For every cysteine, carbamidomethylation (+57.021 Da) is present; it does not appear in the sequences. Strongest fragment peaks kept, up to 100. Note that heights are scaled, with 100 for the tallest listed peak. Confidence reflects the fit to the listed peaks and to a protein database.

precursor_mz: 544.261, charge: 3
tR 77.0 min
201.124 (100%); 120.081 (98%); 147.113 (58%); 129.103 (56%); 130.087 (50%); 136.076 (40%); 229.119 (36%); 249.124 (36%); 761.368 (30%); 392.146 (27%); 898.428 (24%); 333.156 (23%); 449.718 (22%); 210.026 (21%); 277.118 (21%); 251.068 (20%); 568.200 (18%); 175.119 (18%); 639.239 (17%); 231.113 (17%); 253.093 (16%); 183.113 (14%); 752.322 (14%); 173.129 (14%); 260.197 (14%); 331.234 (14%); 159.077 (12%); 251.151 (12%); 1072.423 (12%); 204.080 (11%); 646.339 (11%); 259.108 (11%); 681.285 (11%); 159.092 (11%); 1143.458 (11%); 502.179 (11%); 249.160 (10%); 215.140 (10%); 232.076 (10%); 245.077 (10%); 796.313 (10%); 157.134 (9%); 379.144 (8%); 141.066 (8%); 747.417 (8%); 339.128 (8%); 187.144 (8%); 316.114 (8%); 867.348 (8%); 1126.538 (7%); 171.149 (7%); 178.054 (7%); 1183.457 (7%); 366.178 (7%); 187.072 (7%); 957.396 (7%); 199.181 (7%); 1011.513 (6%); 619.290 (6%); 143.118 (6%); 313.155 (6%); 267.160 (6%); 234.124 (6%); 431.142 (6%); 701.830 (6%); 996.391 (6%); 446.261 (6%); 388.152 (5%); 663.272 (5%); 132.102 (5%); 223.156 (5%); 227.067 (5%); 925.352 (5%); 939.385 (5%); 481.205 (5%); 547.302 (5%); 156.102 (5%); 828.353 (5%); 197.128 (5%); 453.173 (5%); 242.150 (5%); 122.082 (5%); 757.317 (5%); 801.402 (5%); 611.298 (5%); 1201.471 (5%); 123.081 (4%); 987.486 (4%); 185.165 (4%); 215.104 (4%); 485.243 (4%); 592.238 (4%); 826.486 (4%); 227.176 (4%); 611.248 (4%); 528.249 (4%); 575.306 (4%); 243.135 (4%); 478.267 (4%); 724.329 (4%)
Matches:
* VEFEDLHDAEDAIK (99%)
Molecular formula: C71H107N17O27
Intensity explained: 46%
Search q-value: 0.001
Precursor neutral mass: 1629.761 Da
Residues whose order the peaks leave open: V1-E2, F3-E4
Peak assignments:
ion	m/z
F immonium	120.081
y1-H2O	129.103
y1-NH3	130.087
y1	147.113
a2	201.124
b2	229.119
y2	260.197
internal DAE	316.114
y3	331.234
internal DLH	366.178
internal FED	392.146
internal DAED	431.142
y4	446.261
y8^2	449.718
internal HDAE	453.173
internal DLHD	481.205
y5	575.306
y11-H2O^2	619.290
y6	646.339
y12^2	701.830
y7	761.368
y8	898.428
y9	1011.513
y10	1126.538

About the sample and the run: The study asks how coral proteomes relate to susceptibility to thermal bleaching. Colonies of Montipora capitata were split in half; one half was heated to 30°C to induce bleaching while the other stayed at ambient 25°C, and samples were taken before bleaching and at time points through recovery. Conditions of this sample: organism: Montipora capitata; material: coral tissue and skeletal matrix. Cleavage enzyme: trypsin. Setup: Q Exactive, HCD.